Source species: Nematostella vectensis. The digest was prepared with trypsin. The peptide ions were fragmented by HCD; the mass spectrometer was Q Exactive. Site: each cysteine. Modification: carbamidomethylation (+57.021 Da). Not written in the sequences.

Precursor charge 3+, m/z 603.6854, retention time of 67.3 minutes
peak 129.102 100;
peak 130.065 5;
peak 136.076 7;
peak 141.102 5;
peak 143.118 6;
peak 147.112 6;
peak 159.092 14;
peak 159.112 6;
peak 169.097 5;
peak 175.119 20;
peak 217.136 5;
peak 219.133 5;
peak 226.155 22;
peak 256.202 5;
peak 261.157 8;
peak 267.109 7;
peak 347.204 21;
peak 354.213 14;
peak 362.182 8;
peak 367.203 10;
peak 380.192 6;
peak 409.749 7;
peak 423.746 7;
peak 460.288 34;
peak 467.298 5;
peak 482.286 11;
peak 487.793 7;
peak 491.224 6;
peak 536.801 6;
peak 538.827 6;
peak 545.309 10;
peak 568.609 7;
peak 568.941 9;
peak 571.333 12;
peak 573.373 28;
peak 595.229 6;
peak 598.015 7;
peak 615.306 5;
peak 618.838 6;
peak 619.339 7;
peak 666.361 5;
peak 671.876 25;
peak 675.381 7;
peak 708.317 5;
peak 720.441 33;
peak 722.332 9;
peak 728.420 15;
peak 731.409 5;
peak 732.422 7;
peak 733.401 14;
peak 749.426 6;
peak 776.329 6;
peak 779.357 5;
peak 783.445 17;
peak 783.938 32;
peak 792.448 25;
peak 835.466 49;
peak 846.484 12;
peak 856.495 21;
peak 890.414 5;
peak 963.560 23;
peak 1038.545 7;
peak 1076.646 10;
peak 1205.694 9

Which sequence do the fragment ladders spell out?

Charge 3+ and m/z 603.6854 put the neutral mass of the precursor at 1808.034 Da.

The y series goes from the C-terminus, and its starting value is water plus a proton (19.018):
y1 175.119: +156.101 = R
y3 347.204: +172.085 = a gap, perhaps A + T
y4 460.288: +113.084 = L/I
y5 573.373: +113.085 = L/I
y6 720.441: +147.068 = F
y7 835.466: +115.025 = D
y8 963.560: +128.094 = K
y9 1076.646: +113.086 = L/I
y10 1205.694: +129.048 = E
Last y ion to whole peptide (MH+): 603.35 = an unresolved gap

b ions in order from the N-terminus, measured from a proton (1.007):
b2 226.155: +225.148 = a gap, perhaps K + P
b3 354.213: +128.058 = Q
b4 467.298: +113.085 = L/I
b6 733.401: +266.103 = a gap, perhaps E + H
b7 846.484: +113.083 = L/I

The complement of y 1205.694 lies 137.06 from b 467.298: H

These steps get as far as [225.148]QLHELKDFLL[172.085]R, leaving the gaps open. L stands for leucine or isoleucine, which have the same mass.

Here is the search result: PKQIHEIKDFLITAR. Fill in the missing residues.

- PK: calculated 225.148, observed 225.148
- TA: calculated 172.085, observed 172.085
The whole peptide comes to 1808.031 Da, against 1808.034 measured.

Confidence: high
Peak assignments:
835.466,y7
460.288,y4
720.441,y6
783.938,y13-17^2
573.373,y5
792.448,y13^2
671.876,y11^2
963.560,y8
226.155,b2
347.204,y3
856.495,y14^2
175.119,y1
783.445,y13-18^2
728.420,y12^2
733.401,b6
354.213,b3
846.484,b7
571.333,y14^3
482.286,y8^2
367.203,b6^2
545.309,b9^2
1076.646,y9
1205.694,y10
362.182,internal IHE-18
267.109,internal HE
619.339,b10^2 isotope
423.746,b7^2
487.793,b8^2
675.381,b11^2
380.192,internal IHE
618.838,b10^2
538.827,y9^2
467.298,b4
169.097,b3-17^2